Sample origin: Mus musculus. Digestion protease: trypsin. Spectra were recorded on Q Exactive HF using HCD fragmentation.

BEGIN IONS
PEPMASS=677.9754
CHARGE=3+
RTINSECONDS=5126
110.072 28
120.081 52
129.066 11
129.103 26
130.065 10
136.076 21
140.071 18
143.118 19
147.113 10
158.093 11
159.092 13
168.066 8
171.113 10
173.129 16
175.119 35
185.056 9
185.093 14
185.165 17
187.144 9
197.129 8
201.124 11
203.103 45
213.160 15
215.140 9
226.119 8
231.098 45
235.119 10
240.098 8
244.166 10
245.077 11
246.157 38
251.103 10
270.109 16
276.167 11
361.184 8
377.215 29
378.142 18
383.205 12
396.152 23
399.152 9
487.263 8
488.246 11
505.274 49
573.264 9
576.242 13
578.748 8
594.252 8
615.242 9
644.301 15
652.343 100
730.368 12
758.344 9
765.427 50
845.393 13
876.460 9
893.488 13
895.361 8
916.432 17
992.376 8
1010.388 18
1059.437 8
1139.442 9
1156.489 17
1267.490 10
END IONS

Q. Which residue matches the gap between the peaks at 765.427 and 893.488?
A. Peak-to-peak difference 128.061; matches glutamine (Q), residue mass 128.059.

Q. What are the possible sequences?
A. EEHPTWDDEQLFQTTR
Conf.: 99%

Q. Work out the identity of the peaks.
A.
  652.34 y5
  120.08 Imm-F
  765.43 y6
  505.27 y4
  231.10 a2
  203.10 internal TT
  175.12 y1
  377.22 y3
  110.07 Imm-H
  396.15 b3
  378.14 b3-H2O
  1010.39 b8
  185.09 internal TT-H2O
  576.24 b5-H2O
  893.49 y7
  159.09 Imm-W
  276.17 y2
  158.09 y1-NH3
  245.08 internal DE
  488.25 y4-NH3
  1267.49 b10
  235.12 internal HP
  615.24 internal PTWDD
  876.46 y7-NH3
  487.26 y4-H2O
  895.36 b7
  992.38 b8-H2O
  594.25 b5

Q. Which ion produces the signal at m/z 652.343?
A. For m/z 652.343, the assignment is y5: the last 5 residues (FQTTR), charge 1+.

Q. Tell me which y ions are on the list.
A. y1, y2, y3, y4, y5, y6 and y7.